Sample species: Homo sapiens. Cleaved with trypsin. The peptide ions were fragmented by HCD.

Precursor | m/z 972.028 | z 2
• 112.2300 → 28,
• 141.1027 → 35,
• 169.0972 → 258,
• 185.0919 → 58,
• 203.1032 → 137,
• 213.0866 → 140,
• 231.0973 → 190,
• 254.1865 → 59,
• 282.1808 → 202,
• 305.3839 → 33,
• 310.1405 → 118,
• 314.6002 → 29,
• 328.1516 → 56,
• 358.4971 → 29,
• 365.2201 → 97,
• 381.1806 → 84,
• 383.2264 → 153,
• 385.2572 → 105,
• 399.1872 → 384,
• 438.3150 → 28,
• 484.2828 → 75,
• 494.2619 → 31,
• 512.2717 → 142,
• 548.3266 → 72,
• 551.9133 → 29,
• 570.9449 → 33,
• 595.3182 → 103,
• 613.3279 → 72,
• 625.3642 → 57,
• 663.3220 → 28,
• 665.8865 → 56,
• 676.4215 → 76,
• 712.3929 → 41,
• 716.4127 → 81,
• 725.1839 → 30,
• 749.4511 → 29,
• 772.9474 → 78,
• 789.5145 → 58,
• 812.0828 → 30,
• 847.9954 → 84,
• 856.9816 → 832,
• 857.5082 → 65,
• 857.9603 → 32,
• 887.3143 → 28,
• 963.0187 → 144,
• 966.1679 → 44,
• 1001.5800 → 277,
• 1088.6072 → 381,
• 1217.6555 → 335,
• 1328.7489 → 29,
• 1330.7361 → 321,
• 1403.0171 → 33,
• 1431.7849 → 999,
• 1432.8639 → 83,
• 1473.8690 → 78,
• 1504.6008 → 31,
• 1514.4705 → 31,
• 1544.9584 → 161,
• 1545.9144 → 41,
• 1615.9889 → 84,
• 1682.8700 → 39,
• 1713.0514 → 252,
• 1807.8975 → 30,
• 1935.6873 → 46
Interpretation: (+42.01)-STPAITLESPDIKYPLR
Match confidence: almost certain
Close rivals: none in contention
Calculated monoisotopic mass: 1942.0411 Da
Share of listed intensity explained: 72%
Bond coverage: 11 of 16
Source protein: NADH-cytochrome b5 reductase 3 (CYB5R3, P00387)
Protein positions: 30-46
Organism: Homo sapiens
Observed mass: 1942.041 Da
Order not shown by the fragments: S1-T2, P10-I12, P15-R17
Fragment ions: [(1431.7849, "y12"), (856.9816, "y15^2"), (399.1872, "b4"), (1088.6072, "y9"), (1217.6555, "y10"), (1330.7361, "y11"), (1001.5800, "y8"), (169.0972, "internal PA"), (282.1808, "internal PAI"), (231.0973, "b2"), (963.0187, "precursor-18^2"), (512.2717, "b5"), (213.0866, "b2-18"), (203.1032, "a2"), (310.1405, "b3-18"), (385.2572, "y3"), (595.3182, "b6-18"), (381.1806, "b4-18"), (772.9474, "y13^2"), (676.4215, "y5"), (613.3279, "b6"), (548.3266, "y4"), (185.0919, "internal SP"), (328.1516, "b3"), (141.1027, "internal PA-28"), (494.2619, "b5-18")]